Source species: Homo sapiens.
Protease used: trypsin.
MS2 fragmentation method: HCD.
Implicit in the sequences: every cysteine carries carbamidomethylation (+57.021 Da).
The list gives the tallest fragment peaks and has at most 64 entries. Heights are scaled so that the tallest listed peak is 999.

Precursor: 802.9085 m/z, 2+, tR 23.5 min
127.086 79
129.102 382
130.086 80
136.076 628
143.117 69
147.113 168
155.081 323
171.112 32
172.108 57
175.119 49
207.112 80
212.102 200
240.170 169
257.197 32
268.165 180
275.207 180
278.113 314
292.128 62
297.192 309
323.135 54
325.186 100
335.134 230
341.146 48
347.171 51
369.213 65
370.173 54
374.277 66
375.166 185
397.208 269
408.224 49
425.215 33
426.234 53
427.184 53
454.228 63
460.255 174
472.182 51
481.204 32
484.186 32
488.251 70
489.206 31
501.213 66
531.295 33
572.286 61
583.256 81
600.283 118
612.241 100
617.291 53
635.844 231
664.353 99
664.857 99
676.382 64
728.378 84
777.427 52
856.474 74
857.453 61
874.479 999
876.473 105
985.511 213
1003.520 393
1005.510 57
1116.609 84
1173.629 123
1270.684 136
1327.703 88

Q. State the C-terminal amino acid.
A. Lysine (K).

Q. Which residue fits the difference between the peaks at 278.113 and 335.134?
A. The separation is 57.021, consistent with glycine (G) at residue mass 57.021.

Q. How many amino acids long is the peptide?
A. It has 15 residues.

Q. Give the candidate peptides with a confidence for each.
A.
#1 [Carbamyl]-AYGPGIEPTGNMVKK (confidence 99%)

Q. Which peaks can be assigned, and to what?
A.
m/z 127.086: internal GP-CO
m/z 129.102: y1-H2O
m/z 130.086: y1-NH3
m/z 136.076: imm Y
m/z 143.117: internal GI-CO
m/z 147.113: y1
m/z 155.081: internal GP
m/z 171.112: internal GI
m/z 212.102: internal GPG
m/z 257.197: y2-H2O
m/z 268.165: internal PGI
m/z 275.207: y2
m/z 278.113: b2
m/z 325.186: internal GPGI
m/z 335.134: b3
m/z 370.173: internal PTGN
m/z 374.277: y3
m/z 375.166: internal YGPG
m/z 397.208: internal PGIE
m/z 489.206: b5
m/z 501.213: internal PTGNM
m/z 600.283: internal PTGNMV
m/z 635.844: y12²⁺
m/z 664.353: y13²⁺
m/z 664.857: y13²⁺+i
m/z 676.382: y6
m/z 777.427: y7
m/z 856.474: y8-H2O
m/z 857.453: y8-NH3
m/z 874.479: y8
m/z 985.511: y9-H2O
m/z 1003.520: y9
m/z 1116.609: y10
m/z 1173.629: y11
m/z 1270.684: y12
m/z 1327.703: y13

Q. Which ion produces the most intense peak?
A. m/z 874.479: y8, the last 8 residues (PTGNMVKK), charge 1+.

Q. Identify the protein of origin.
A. Filamin-A (FLNA, P21333), residues 286 to 300.

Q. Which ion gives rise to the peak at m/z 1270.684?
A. For m/z 1270.684, the assignment is y12: the last 12 residues (PGIEPTGNMVKK), charge 1+.

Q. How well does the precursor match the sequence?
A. Against the calculated m/z of 802.9087, the error is -0.2 ppm.